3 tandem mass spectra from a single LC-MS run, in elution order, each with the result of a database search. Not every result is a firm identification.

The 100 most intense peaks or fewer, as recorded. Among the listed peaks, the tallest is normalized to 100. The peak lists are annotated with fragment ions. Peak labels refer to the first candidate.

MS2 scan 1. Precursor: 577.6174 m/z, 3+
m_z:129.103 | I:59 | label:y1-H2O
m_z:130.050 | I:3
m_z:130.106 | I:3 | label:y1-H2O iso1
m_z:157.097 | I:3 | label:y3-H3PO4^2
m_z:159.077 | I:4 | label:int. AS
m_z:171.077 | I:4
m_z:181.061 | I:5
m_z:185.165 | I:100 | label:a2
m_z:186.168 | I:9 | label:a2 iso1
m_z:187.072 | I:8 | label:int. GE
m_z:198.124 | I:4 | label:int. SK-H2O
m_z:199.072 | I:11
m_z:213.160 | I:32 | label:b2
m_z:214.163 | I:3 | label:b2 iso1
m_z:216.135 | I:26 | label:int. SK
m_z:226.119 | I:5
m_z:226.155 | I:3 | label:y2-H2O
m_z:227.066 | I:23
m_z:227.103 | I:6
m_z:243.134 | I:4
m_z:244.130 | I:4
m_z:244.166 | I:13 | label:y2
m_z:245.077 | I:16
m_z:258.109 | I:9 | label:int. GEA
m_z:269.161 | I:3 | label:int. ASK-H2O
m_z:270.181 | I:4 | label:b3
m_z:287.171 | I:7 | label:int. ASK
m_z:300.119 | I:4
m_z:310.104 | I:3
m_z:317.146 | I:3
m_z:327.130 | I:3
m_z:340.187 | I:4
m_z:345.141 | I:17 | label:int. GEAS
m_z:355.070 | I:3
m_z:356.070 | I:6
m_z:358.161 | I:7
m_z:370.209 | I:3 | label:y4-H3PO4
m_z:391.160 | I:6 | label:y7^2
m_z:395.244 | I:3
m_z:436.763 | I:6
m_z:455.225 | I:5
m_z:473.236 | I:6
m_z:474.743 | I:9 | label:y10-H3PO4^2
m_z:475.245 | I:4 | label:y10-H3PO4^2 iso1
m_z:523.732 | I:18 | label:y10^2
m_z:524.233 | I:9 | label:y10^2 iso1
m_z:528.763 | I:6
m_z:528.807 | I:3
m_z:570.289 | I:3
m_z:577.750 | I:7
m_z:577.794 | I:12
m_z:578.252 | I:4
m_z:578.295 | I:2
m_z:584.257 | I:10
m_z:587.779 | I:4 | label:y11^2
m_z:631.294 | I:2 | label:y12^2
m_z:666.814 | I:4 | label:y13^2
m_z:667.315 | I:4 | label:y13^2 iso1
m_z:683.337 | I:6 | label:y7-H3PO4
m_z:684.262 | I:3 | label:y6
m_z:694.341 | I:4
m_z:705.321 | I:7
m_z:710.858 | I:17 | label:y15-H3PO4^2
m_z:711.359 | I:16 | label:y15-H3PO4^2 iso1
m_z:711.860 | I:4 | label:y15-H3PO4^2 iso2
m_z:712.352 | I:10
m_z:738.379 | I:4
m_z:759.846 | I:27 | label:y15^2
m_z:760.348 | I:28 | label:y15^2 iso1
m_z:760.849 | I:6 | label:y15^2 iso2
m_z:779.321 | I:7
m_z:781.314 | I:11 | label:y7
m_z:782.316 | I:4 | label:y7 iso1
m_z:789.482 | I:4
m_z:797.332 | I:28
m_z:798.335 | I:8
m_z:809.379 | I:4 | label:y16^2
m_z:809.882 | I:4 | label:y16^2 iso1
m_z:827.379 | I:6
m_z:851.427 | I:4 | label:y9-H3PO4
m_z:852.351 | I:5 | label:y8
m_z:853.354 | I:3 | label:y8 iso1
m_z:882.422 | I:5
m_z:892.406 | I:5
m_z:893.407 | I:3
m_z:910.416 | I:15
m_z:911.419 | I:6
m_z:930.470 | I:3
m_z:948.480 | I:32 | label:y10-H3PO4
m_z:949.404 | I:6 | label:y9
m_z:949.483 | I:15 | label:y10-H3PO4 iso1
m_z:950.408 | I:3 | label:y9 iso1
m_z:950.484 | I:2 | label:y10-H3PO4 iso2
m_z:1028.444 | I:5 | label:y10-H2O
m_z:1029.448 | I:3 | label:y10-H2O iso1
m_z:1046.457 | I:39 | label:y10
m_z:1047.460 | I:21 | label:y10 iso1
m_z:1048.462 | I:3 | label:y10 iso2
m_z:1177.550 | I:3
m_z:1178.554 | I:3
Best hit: LVGEASKPPAPSEGS(ph)PK
Estimated probability: 0.95
Other possibilities: none found
Precursor error: +0.9 ppm | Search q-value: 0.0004

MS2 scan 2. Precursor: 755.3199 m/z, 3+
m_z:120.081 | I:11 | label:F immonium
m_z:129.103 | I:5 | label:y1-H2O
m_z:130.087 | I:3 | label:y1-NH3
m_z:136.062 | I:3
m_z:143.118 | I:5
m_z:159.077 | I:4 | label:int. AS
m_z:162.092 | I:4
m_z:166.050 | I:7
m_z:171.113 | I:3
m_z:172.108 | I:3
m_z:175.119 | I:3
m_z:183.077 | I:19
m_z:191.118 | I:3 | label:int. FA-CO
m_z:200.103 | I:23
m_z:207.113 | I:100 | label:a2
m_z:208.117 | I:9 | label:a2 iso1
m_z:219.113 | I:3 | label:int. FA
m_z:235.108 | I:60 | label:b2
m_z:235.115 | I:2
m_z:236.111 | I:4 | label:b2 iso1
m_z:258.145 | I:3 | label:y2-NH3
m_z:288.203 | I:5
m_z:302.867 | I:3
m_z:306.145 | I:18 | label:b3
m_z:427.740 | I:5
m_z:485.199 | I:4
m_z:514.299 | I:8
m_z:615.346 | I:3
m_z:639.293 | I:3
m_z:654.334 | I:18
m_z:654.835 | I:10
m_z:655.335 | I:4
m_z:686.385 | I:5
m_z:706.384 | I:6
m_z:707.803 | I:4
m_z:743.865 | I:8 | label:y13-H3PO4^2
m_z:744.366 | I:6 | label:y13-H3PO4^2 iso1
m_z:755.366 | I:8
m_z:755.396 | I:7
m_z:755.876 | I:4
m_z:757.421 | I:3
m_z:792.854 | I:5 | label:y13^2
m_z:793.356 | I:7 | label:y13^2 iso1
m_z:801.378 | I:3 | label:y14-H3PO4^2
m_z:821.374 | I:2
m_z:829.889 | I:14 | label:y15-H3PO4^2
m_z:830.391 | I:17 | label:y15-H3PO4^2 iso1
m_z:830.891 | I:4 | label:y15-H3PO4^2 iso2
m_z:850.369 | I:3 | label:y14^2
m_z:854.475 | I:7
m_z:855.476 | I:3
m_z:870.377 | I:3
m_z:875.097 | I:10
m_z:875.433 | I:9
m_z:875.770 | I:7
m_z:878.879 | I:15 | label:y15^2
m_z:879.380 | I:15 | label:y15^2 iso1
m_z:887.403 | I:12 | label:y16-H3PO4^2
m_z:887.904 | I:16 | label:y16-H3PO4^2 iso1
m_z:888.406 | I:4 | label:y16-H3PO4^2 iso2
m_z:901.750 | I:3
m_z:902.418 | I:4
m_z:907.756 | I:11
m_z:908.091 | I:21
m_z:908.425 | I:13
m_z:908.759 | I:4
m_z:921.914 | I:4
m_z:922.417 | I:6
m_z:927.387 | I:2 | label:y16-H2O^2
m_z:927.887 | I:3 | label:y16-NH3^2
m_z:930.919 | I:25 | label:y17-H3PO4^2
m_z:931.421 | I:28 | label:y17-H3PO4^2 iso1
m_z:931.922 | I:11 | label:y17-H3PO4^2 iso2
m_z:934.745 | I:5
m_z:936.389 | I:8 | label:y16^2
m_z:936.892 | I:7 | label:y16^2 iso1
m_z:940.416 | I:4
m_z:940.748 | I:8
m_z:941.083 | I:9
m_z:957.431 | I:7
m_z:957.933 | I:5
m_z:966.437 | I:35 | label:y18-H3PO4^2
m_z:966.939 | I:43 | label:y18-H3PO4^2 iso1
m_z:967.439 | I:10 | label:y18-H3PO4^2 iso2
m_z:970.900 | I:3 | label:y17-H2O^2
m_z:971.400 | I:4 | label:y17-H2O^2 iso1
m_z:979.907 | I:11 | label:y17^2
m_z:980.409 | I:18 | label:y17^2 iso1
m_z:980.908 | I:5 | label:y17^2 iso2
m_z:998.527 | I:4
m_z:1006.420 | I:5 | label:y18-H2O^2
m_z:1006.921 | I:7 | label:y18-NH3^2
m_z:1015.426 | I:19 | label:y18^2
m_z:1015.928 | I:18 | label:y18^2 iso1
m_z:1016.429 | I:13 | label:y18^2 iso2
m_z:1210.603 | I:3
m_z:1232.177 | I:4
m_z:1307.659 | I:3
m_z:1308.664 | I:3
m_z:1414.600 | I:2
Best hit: SFASDGDSGTC(cam)SPLRHS(ph)FQK
Estimated probability: 0.45
Other possibilities: SFASDGDSGTC(cam)S(ph)PLRHSFQK (0.40); SFASDGDSGT(ph)C(cam)SPLRHSFQK (0.05)
Same sequence; the site is what is uncertain.

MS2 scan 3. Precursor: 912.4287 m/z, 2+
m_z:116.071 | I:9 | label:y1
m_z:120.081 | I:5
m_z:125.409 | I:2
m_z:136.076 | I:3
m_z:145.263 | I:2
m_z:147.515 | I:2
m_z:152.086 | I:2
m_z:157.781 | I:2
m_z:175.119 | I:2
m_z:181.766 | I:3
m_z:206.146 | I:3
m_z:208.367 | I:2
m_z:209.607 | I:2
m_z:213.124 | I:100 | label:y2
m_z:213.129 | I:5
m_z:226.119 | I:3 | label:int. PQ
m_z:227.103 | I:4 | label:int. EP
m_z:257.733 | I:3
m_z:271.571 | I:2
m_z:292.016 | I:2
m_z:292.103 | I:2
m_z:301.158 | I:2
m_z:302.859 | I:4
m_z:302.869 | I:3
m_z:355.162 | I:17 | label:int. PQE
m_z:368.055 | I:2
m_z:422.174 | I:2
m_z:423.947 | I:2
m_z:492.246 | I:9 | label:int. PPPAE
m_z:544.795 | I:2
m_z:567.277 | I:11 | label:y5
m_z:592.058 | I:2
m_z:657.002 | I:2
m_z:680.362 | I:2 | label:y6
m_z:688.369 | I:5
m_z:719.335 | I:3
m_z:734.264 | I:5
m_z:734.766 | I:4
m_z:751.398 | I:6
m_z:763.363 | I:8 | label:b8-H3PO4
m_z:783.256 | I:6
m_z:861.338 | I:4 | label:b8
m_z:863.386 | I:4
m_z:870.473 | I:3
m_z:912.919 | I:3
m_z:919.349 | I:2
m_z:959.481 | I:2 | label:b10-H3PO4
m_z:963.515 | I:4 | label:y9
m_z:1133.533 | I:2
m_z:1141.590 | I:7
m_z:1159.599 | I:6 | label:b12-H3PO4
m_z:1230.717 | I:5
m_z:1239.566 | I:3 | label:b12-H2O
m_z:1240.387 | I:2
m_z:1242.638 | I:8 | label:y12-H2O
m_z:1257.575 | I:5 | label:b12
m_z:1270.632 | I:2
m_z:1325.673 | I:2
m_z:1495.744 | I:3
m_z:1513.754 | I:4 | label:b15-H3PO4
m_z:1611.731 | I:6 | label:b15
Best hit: STT(ph)PPPAEPVSLPQEPP
Estimated probability: 0.60
Other possibilities: S(ph)TTPPPAEPVSLPQEPP (0.15); ST(ph)TPPPAEPVSLPQEPP (0.10)
Same sequence; the site is what is uncertain.

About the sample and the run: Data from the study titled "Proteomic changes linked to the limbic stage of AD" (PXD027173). Material from Homo sapiens was analysed. Cryostat sections lysed in SDS/DTT, alkylated, ethanol precipitated; lysines chemically acetylated with NAS-d3 for global/acetylome, or Fe(III)-IMAC phosphopeptide enrichment; tryptic digestion; nanoLC C18 on Q Exactive HF-X, top20 or top15 DDA. Recorded for this sample: material: brain tissue, entorhinal cortex; clinical group: Alzheimer's disease (Braak stage III-IV); extract: Fe(III)-IMAC phosphopeptide enrichment. The proteins had been digested by trypsin. Fragmentation was carried out by HCD.